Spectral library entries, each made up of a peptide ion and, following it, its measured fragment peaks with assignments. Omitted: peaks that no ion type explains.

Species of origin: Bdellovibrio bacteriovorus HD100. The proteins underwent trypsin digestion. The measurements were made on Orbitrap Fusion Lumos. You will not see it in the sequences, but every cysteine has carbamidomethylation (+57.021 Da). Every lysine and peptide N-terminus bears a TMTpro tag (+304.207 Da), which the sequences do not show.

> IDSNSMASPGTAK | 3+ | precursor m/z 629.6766
155.0813 | 15% = internal PG
238.1180 | 6% = internal ASP-H2O
256.1287 | 12% = internal ASP
305.2144 | 9% = tag ion
331.7119 | 12% = y4-H2O(2+)
380.2386 | 36% = y5-H2O(2+)
389.2439 | 49% = y5(2+)
390.3044 | 5% = a1
418.2998 | 21% = b1
451.3215 | 62% = y1
522.3588 | 58% = y2
533.3272 | 27% = b2
602.3483 | 6% = b3-H2O
620.3600 | 14% = b3
623.4067 | 30% = y3
662.4169 | 9% = y4-H2O
680.4274 | 56% = y4
734.4012 | 45% = b4
759.4710 | 12% = y5-H2O
777.4802 | 76% = y5
793.4403 | 11% = a5
803.4229 | 52% = b5-H2O
821.4333 | 100% = b5
864.5125 | 14% = y6
924.4786 | 9% = a6
934.4637 | 11% = b6-H2O
952.4732 | 27% = b6
1023.5106 | 26% = b7
1082.5453 | 7% = a8
1092.5327 | 12% = b8-H2O
1110.5438 | 19% = b8
How sure: confident, 99%

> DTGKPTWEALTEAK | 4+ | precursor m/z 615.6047
159.0912 | 13% = Imm-W
203.1021 | 4% = internal TE-CO
231.0969 | 5% = internal TE
305.2137 | 5% = tag ion
316.1280 | 3% = internal WE
367.1752 | 2% = internal PTW-H2O
385.1864 | 3% = internal PTW
420.2412 | 4% = b1
451.3194 | 37% = y1
496.8044 | 3% = b4-H2O(2+)
505.8091 | 100% = b4(2+)
514.2278 | 8% = internal PTWE
522.3563 | 50% = y2
595.8539 | 19% = b6-H2O(2+)
604.8591 | 44% = b6(2+)
633.3859 | 5% = y3-H2O
651.3987 | 23% = y3
697.8943 | 28% = b7(2+)
752.4459 | 24% = y4
762.4199 | 43% = b8(2+)
797.9384 | 40% = b9(2+)
847.5190 | 2% = y5-H2O
854.4811 | 5% = b10(2+)
865.5302 | 4% = y5
896.0002 | 3% = b11-H2O(2+)
How sure: confident, 99%